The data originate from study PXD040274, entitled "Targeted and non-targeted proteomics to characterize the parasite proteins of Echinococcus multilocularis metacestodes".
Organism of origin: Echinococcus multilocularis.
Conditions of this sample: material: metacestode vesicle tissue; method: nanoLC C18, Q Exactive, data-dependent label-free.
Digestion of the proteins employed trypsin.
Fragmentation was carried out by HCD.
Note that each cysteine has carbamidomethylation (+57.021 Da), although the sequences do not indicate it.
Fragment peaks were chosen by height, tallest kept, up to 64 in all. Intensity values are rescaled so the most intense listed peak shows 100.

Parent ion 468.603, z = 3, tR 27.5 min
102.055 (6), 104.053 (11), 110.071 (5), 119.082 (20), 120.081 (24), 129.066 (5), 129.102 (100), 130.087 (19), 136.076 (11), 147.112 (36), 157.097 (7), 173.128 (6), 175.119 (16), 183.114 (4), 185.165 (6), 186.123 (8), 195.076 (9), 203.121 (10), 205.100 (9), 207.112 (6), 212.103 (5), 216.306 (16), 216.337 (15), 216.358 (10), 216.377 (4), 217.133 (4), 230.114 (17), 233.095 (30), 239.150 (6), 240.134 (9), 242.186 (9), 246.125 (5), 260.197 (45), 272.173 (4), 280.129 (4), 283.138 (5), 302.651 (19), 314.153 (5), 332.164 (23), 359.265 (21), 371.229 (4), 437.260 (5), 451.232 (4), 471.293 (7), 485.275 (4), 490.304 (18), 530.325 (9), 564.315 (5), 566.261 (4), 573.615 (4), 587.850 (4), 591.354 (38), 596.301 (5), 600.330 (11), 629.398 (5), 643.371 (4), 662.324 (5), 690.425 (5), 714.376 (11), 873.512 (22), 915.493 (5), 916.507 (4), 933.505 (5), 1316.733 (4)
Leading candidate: TQKLENVTMVLK - 99%
Formula: C61H110N16O19S
Backbone bonds with an ion: 9 of 11
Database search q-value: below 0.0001
Protein match: Filamin (EmuJ_000859700, A0A068YFL8)
Protein positions: 73-84
Organism: Echinococcus multilocularis
Order not fixed by the main ion series: T1-Q2, K3-L4
Explained peaks:
102.055 6 Imm-E
104.053 11 Imm-M
110.071 5 ?
119.082 20 ?
120.081 24 ?
129.066 5 ?
129.102 100 y1-H2O
130.087 19 y1-NH3
136.076 11 ?
147.112 36 y1
157.097 7 ?
173.128 6 ?
175.119 16 ?
183.114 4 ?
185.165 6 ?
186.123 8 ?
195.076 9 ?
203.121 10 ?
205.100 9 ?
207.112 6 ?
212.103 5 b2-H2O
216.306 16 ?
216.337 15 ?
216.358 10 ?
216.377 4 ?
217.133 4 ?
230.114 17 b2
233.095 30 ?
239.150 6 ?
240.134 9 ?
242.186 9 y2-H2O
246.125 5 ?
260.197 45 y2
272.173 4 ?
280.129 4 ?
283.138 5 ?
302.651 19 ?
314.153 5 int(VTM-H2O)
332.164 23 int(VTM)
359.265 21 y3
371.229 4 int(KLE)
437.260 5 ?
451.232 4 ?
471.293 7 b4
485.275 4 int(KLEN)
490.304 18 y4
530.325 9 ?
564.315 5 ?
566.261 4 ?
573.615 4 ?
587.850 4 y10++
591.354 38 y5
596.301 5 ?
600.330 11 b5
629.398 5 ?
643.371 4 ?
662.324 5 ?
690.425 5 y6
714.376 11 b6
873.512 22 ?
915.493 5 y8-H2O
916.507 4 ?
933.505 5 y8
1316.733 4 ?